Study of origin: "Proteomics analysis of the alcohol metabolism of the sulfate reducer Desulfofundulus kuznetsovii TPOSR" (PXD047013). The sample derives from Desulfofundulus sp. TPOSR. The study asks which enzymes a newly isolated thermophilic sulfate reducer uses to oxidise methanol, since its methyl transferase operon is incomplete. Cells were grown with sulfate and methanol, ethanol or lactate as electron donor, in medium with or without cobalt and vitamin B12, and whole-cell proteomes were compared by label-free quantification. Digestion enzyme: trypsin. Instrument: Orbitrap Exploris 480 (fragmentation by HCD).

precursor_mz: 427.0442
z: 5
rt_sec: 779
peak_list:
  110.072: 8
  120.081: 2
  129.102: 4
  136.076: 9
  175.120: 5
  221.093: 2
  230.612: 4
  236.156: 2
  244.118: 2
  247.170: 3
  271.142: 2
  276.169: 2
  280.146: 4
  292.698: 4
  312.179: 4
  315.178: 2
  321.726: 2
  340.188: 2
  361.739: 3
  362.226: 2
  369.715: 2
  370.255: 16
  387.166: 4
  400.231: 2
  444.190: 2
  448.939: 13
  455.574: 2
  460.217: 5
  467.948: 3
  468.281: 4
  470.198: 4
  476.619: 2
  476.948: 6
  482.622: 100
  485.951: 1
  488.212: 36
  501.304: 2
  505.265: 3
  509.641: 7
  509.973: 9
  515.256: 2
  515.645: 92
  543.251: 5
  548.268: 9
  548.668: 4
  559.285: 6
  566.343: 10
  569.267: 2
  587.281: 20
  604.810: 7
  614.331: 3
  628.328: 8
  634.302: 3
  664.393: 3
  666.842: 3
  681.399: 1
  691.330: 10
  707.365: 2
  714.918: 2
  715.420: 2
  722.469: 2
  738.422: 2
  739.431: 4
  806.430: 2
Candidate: DRDTVVTGRPTGHPVRVLR
Est. probability: 0.99
Elemental formula: C90H155N33O27; Backbone bonds with an ion: 10 of 18; Stretches of unproven order: D1-D3, G8-R9, P10-G12, V15-L18
What each peak is:
175.12: y1
321.73: y5^2
370.26: y6^2
247.17: y6^3
566.34: y10^2
448.94: y12^3
482.62: y13^3
515.65: y14^3
548.67: y15^3
387.17: b3
488.21: b4
587.28: b5
628.33: b12^2
722.47: y6-NH3
361.74: y6-NH3^2
664.39: y12-NH3^2
714.92: y13-NH3^2
470.20: b4-H2O
569.27: b5-H2O
460.22: a4
559.29: a5
315.18: TGR internal
110.07: immonium H
715.42: y13-NH3^2 13C